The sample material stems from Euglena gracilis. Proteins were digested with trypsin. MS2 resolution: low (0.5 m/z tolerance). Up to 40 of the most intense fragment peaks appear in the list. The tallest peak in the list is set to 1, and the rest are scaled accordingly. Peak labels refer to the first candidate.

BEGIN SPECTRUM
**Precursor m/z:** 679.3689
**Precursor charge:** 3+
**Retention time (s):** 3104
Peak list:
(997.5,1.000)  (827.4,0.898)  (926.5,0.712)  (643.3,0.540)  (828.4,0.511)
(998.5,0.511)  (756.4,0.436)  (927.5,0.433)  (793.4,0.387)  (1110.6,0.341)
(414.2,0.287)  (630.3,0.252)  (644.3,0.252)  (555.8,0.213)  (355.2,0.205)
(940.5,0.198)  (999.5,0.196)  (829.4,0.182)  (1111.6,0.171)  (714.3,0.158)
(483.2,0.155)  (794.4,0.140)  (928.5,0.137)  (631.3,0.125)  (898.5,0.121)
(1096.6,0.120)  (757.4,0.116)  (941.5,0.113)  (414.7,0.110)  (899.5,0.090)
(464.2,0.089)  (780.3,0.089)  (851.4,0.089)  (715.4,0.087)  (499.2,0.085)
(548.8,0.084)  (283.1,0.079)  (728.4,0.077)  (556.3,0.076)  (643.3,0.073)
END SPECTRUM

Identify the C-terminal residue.
K, lysine.

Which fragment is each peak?
y3 = 355.2, y4 = 483.2, y5 = 630.3, y6 = 793.4, y7 = 940.5, y8 = 997.5, y8++ = 499.2, y9 = 1110.6, y9++ = 555.8, b6 = 643.3, b7 = 756.4, b8 = 827.4, b8++ = 414.2, b9 = 926.5, b9++ = 464.2, b11 = 1096.6, b11++ = 548.8, a7 = 728.4, y5 M+1 = 631.3, b7 M+1 = 757.4, y6 M+1 = 794.4, b8 M+1 = 828.4, b9 M+1 = 927.5, y7 M+1 = 941.5, y8 M+1 = 998.5, y9 M+1 = 1111.6

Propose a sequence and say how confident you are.
NGRLAMIAVLGFYFQHAK
ID confidence: very high, 99%
Could also be: none

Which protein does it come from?
Chloroplast light-harvesting complex I protein (Lhca9, A8HPE0), residues 113 to 130.

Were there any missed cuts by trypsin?
1, after R3.

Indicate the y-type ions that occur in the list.
y3, y4, y5, y6, y7, y8 and y9.

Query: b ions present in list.
b6, b7, b8, b9 and b11.